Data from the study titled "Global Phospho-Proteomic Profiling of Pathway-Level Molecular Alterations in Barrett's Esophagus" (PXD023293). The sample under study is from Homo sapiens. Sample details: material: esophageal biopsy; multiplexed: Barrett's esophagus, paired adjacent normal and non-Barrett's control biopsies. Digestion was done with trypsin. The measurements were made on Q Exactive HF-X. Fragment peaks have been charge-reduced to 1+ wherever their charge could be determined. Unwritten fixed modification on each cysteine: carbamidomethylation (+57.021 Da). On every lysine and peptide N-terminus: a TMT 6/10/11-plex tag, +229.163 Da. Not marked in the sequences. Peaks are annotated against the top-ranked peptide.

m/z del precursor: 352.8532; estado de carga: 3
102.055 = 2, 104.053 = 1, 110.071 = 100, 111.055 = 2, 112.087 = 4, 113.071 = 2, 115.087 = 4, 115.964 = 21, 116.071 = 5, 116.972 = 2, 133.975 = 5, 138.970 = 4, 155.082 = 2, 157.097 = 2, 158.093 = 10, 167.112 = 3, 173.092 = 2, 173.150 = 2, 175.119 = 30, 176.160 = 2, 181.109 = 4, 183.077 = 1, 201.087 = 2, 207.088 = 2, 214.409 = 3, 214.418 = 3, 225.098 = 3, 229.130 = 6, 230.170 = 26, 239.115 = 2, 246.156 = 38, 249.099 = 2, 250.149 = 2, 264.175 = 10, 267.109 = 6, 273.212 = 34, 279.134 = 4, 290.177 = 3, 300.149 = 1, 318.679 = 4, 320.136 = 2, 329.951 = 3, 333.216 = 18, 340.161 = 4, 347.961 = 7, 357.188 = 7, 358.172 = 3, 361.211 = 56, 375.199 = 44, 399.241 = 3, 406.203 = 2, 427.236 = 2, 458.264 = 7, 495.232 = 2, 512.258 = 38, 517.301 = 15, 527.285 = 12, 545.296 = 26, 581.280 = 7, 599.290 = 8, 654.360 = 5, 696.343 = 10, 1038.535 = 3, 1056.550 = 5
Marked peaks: y1 (175.119), y2 (246.156), y3 (375.199), y4 (512.258), y5 (599.290), y5²⁺ (300.149), y6 (696.343), b1 (361.211), b2 (458.264), b3 (545.296), b5²⁺ (406.203), y1-NH3 (158.093), y2-NH3 (229.130), y3-H2O (357.188), y3-NH3 (358.172), y4-NH3 (495.232), y5-H2O (581.280), y6-NH3²⁺ (340.161), b3-H2O (527.285), a1 (333.216), a3 (517.301), precursor (1056.550), int EA-CO (173.092), int EA-H2O (183.077), int EA (201.087), int SH-H2O (207.088), int SH (225.098), int HE-CO (239.115), int HE-H2O (249.099), int HE (267.109), immonium E (102.055), immonium M (104.053), immonium H (110.071), immonium R-NH3 (112.087), intact tag (230.170)
ID: MPSHEAR
Confidence in the match: secure, 99%
Molecular formula: C41[13C]4H74N13[15N]O13S | Theoretical neutral mass: 1055.5385 Da | Precursor error: -0.7 ppm | Explained intensity: 77% | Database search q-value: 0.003 | Organism: Homo sapiens | Residues the ladder does not order: none